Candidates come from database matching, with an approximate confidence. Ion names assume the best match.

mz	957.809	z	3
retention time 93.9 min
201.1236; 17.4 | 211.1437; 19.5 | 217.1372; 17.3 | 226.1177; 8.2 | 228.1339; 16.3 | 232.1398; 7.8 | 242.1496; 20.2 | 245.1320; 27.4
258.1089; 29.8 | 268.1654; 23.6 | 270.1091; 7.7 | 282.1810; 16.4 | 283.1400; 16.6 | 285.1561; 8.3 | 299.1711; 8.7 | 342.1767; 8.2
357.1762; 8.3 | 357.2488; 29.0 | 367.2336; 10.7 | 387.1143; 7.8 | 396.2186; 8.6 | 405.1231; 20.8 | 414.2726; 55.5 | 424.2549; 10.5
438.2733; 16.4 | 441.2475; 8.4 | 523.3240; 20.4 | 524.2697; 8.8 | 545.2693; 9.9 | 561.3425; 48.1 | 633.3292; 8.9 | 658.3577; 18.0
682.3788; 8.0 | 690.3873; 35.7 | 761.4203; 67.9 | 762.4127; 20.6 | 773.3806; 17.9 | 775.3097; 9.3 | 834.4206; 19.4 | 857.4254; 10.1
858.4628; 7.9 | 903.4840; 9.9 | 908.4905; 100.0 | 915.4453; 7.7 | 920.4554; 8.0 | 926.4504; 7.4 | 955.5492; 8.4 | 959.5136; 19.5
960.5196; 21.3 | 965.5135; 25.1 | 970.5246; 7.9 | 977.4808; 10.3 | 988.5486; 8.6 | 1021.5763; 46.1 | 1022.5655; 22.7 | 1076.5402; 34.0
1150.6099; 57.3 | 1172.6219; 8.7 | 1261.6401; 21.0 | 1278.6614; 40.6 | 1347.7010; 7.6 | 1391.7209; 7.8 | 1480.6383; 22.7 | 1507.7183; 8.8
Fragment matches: y3 +PLK = 357.2488, y4 +G = 414.2726, y5 +F = 561.3425, y6 +E = 690.3873, y7 +A = 761.4203, y8 +F = 908.4905, y9 +L = 1021.5763, y10 +E = 1150.6099, y11 +Q = 1278.6614, b2 +LM = 245.1320, b5 +VSN = 545.2693, b6 +L = 658.3577, b7 +D = 773.3806, b8 +F = 920.4554, b9 +G = 977.4808, b10 +V = 1076.5402, b14 = 1480.6383, y11-NH3 = 1261.6401, a2 = 217.1372, int PL = 211.1437, int NL = 228.1339, int IQ = 242.1496, int QE = 258.1089, int GPL = 268.1654, int DIQ = 357.1762, int SDSD = 405.1231
Potential peptides:
- LMVSNLDFGVSDSDIQELFAEFGPLK (confidence 99%)
PTMs: none; Cleavages seen: 17 of 25; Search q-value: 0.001; From protein: RRM domain-containing protein (PSYICH_LOCUS11240, A0A9P0GEW9); Order not fixed by the main ion series: L1-M2, V3-N5, S11-D14, P24-K26

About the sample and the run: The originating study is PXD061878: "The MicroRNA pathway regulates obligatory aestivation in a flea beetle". The sample was prepared from Psylliodes chrysocephalus. Conditions of this sample: material: whole body, adult females (pool of 4). enzyme=trypsin. Measured on Q Exactive (HCD).